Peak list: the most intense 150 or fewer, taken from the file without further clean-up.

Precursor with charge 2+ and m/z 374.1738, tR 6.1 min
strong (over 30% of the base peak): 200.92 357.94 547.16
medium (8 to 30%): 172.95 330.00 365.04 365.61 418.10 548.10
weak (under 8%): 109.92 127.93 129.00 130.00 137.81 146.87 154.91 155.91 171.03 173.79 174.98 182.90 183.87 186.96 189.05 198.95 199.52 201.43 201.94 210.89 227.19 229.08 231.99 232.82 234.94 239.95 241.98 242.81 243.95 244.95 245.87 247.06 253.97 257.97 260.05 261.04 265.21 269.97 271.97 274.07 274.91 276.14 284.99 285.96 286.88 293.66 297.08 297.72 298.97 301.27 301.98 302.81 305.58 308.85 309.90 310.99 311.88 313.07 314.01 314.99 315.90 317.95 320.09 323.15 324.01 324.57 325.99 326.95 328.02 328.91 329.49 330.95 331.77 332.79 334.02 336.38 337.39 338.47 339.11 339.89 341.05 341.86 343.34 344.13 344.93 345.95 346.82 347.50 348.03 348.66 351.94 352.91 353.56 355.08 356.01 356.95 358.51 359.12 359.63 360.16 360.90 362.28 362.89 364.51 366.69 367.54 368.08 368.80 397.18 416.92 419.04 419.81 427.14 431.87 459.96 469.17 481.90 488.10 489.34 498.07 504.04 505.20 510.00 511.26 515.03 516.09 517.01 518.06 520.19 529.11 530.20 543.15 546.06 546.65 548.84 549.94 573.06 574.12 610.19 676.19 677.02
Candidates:
  DGSAANGR, 60%
  AESGGGGGR, 10%
The fragments do not clearly separate these candidates.
Precursor neutral mass: 746.333 Da
Matched peaks (first sequence): b2-H2O = 154.91 | b2 = 172.95 | p-H2O²⁺ = 365.04 | b6 = 516.09 | b6 isotope = 517.01

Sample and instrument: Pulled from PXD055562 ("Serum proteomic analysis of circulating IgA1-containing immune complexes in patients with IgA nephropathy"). The specimen is from Homo sapiens. Protease for the digest: trypsin. Mass spectrometer used: LTQ Orbitrap Velos. Fragments were measured at unit resolution, so match them within 0.5 m/z.